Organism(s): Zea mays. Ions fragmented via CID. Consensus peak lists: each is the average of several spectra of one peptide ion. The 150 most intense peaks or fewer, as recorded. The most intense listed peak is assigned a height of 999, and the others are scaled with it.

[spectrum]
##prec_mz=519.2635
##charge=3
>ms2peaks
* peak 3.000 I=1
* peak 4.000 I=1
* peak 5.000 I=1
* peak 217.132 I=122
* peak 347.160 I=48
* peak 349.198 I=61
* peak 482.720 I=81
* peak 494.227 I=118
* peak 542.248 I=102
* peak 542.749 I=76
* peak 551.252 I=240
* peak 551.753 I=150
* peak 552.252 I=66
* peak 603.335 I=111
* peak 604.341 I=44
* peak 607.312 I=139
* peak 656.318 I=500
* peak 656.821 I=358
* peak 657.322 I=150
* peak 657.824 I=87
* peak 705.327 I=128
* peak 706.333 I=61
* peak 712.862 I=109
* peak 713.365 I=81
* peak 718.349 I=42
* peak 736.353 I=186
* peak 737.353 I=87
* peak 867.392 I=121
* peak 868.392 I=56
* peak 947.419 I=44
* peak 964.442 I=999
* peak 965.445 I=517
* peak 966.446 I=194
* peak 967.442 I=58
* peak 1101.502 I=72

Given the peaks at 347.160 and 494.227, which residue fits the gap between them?
With a residue mass of 147.068, phenylalanine (F) matches the gap of 147.067.

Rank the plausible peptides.
MLPLHPMELFDGR
Match confidence: 99%

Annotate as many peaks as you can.
347.160 y3
494.227 y4
607.312 y5
736.353 y6
867.392 y7
964.442 y8
482.720 y8++
1101.502 y9
551.252 y9++
656.318 y11++
712.862 y12++
718.349 y6-H2O
947.419 y8-NH3
542.248 y9-H2O++
217.132 a2
705.327 int PLHPME
542.749 y9-H2O++ isotope
551.753 y9++ isotope
552.252 y9++ 2nd isotope
656.821 y11++ isotope
657.322 y11++ 2nd isotope
657.824 y11++ 3rd isotope
706.333 int PLHPME isotope
713.365 y12++ isotope
737.353 y6 isotope
868.392 y7 isotope
965.445 y8 isotope
966.446 y8 2nd isotope
967.442 y8 3rd isotope

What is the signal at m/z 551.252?
For m/z 551.252, the assignment is y9++: the last 9 residues (HPMELFDGR), charge 2+.